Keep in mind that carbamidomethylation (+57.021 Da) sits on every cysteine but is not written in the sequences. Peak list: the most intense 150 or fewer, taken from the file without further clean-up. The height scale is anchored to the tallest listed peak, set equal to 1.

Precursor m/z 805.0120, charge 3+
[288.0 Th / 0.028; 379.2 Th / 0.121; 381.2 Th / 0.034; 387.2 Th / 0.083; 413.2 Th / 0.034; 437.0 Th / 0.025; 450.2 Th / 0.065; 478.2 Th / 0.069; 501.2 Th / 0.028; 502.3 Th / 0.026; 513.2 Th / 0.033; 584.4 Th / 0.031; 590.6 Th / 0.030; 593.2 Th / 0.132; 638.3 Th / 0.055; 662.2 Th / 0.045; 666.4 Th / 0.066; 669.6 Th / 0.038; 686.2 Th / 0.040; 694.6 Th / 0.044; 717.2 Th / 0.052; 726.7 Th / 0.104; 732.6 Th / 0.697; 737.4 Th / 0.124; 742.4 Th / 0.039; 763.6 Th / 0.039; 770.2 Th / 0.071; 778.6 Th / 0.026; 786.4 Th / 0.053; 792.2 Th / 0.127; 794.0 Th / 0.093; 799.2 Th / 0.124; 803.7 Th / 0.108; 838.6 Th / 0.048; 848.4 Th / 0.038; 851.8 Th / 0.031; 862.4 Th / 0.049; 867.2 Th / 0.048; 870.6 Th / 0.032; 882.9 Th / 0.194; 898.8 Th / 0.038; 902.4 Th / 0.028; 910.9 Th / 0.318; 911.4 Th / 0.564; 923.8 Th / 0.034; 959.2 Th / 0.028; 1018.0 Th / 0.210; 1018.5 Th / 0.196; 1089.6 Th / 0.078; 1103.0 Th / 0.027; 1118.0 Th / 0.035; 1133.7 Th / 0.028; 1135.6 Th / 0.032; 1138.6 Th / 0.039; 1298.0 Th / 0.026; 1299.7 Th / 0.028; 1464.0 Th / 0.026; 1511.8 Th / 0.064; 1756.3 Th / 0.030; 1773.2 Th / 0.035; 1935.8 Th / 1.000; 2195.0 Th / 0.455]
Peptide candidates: {"FACVDGPEFDGHEVDYDELAK": "near certain"}
Molecular formula: C106H149N25O38S
Mass error: -3.1 ppm
Explained intensity: 60%
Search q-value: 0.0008
Order taken from the database: F1-A2, P7-D10, G11-D15, Y16-K21
Explained peaks: y17 1935.8, y19 3+ 732.6, y16 2+ 911.4, y19 2195.0, y18 2+ 1018.0, y15 2+ 882.9, b5 593.2, precursor-H2O 3+ 799.2, b3 379.2, y19-NH3 3+ or y19-H2O 3+ 726.7, b4 478.2, a4 450.2, y11 2+ 638.3, b15 2+ 838.6, a8 848.4

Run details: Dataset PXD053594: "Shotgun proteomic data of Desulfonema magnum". Sample from Desulfonema magnum str. Montpellier. Experimental condition: material: cells; medium: benzoate; extract: whole-cell lysate, in-solution tryptic digest (shotgun). Peptides were generated by digestion with trypsin. Acquisition was done on Bruker Daltonics amaZon series. Low-resolution MS/MS; allow 0.5 m/z on fragment masses.